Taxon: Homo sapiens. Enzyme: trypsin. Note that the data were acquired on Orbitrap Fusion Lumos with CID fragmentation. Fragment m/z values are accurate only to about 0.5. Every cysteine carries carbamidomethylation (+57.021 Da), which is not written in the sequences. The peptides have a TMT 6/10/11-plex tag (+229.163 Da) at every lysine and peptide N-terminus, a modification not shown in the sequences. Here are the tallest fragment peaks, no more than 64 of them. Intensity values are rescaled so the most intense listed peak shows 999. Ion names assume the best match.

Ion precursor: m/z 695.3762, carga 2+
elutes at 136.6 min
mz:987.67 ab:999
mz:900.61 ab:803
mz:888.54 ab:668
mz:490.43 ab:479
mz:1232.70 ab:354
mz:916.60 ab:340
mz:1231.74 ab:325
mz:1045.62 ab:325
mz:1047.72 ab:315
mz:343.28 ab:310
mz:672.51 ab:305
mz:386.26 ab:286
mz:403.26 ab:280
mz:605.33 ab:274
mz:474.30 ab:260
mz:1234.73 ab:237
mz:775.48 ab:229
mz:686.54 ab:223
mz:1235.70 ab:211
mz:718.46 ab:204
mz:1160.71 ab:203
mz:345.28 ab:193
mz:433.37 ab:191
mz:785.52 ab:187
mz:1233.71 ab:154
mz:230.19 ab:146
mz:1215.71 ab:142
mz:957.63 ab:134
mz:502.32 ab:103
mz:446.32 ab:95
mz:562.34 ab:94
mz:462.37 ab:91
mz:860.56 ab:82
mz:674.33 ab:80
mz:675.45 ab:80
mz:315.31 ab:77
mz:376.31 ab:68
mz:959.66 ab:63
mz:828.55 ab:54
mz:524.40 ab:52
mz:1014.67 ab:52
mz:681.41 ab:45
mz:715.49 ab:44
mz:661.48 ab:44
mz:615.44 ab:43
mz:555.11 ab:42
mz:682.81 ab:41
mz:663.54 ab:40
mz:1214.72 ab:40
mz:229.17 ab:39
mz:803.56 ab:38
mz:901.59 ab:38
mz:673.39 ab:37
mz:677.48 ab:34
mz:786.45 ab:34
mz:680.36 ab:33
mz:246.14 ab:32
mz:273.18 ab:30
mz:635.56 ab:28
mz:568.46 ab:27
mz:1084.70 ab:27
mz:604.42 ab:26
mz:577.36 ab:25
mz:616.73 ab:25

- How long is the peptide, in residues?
  Length: 10 residues.

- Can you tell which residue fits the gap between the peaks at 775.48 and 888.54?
  The gap comes to 113.06. The residue that fits is leucine or isoleucine (L/I), residue mass 113.08.

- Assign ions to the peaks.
  y3 +PMR 403.26, y4 +V 502.32, y5 +L 615.44, y6 +G 672.51, y7 +L 785.52, y8 +M 916.60, y9 +E 1045.62, b1 +D 345.28, b2 +E 474.30, b3 +M 605.33, b4 +L 718.46, b5 +G 775.48, b6 +L 888.54, b7 +V 987.67, b8 +P 1084.70, b9 +M 1215.71, y3-NH3 386.26, a2 446.32, a3 577.36, a6 860.56, a7 959.66, p-H2O^2+ 686.54, y6 iso1 673.39, y7 iso1 786.45

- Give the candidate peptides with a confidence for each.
  1. DEMLGLVPMR, 0.99